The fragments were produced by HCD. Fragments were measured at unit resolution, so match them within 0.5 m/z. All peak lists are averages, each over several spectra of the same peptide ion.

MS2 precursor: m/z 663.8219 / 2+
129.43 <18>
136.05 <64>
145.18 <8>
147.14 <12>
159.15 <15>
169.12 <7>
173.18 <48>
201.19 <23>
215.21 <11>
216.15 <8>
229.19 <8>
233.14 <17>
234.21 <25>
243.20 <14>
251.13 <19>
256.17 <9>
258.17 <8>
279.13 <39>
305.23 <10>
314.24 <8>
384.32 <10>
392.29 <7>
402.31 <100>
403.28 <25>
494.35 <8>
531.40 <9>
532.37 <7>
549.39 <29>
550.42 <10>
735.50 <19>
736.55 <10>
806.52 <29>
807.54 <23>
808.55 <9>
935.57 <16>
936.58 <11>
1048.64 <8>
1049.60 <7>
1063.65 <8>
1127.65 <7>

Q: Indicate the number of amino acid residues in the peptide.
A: It has 11 residues.

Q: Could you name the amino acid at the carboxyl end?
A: The residue is lysine (K).

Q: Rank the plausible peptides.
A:
- YDLEAWFPASK (99%)

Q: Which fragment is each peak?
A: 147.14 is y1, 159.15 is immonium W, 234.21 is y2, 251.13 is a2, 279.13 is b2, 305.23 is y3, 384.32 is y4-H2O, 392.29 is b3, 402.31 is y4, 403.28 is y4 iso1, 531.40 is y5-H2O, 549.39 is y5, 550.42 is y5 iso1, 735.50 is y6, 736.55 is y6 iso1, 806.52 is y7, 935.57 is y8, 936.58 is y8 iso1, 1048.64 is y9, 1049.60 is y9 iso1

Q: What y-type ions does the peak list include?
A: y1, y2, y3, y4, y5, y6, y7, y8 and y9.